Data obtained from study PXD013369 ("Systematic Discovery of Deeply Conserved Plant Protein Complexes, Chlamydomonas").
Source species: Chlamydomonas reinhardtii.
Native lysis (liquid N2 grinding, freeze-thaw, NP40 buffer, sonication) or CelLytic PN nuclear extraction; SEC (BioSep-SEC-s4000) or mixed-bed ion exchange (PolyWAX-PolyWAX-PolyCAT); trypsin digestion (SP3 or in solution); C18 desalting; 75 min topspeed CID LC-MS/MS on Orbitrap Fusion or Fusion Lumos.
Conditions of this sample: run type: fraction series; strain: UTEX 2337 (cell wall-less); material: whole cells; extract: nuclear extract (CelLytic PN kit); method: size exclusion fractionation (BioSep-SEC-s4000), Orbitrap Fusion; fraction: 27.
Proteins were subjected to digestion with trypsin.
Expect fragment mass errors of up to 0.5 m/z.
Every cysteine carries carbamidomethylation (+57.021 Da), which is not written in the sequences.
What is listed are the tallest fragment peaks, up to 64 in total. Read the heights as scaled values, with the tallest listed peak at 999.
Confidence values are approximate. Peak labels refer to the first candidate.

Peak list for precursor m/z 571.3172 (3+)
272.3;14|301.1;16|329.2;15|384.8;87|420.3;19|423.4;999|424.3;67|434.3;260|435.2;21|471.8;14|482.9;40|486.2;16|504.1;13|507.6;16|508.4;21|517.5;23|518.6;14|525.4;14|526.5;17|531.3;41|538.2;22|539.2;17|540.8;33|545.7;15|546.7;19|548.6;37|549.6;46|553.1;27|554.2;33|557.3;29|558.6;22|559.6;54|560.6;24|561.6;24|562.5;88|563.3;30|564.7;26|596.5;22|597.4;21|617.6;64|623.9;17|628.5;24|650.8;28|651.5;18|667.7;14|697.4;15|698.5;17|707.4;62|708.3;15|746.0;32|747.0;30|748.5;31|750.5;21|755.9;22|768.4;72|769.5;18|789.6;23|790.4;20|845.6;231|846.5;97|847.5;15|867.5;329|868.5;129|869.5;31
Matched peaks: {"554.2": "y6", "748.5": "y8 +PP", "845.6": "y9 +P", "423.4": "y9²⁺", "508.4": "y11²⁺ +AV", "768.4": "b8", "384.8": "b8²⁺", "867.5": "b9 +V", "434.3": "b9²⁺", "482.9": "b10²⁺ +P", "531.3": "b11²⁺ +P", "628.5": "b13²⁺ +PP", "769.5": "b8 M+1", "846.5": "y9 M+1", "868.5": "b9 M+1"}
Peptide call: KEAPAAEAVPPPPAPAAK (0.90)
Chemical formula: C78H126N20O23
Calculated monoisotopic mass: 1710.9305 Da
Mass error: -0.4 ppm
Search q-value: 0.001
Organism: Chlamydomonas reinhardtii
Measured neutral mass: 1710.930 Da
Residues whose order the peaks leave open: K1-E7, A14-K18